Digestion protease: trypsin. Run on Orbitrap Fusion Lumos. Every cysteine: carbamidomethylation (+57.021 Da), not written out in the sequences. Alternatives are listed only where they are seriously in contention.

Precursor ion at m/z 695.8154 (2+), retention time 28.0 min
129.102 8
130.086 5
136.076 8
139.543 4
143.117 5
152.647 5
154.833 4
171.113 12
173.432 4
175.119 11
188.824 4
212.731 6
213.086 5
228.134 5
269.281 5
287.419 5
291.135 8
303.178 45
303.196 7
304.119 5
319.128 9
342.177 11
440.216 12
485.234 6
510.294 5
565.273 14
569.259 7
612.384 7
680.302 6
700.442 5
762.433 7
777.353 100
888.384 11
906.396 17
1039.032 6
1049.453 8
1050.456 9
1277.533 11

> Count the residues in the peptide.
12 residues.

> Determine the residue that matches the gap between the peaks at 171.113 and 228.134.
gap=57.021; residue=glycine (G); residue mass=57.021

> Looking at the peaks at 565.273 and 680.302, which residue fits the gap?
A difference of 115.029 is observed; it matches aspartate (D), residue mass 115.027.

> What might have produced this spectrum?
LGGNE(me)EPDFDQR [0.90]

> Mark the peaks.
y6	777.353
y2	303.178
y7	906.396
y4	565.273
b2	171.113
y11	1277.533
b4	342.177
y7-18	888.384
y1	175.119
y8+i	1050.456
y8	1049.453
y5	680.302
b5	485.234
internal-PD	213.086
b3	228.134
a2	143.117

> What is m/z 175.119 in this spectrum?
You are looking at y1 at m/z 175.119, which corresponds to the last residue (R), charge 1+.

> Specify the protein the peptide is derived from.
VWFA domain-containing protein (Fjoh_2058, A5FI82), residues 1461 to 1472.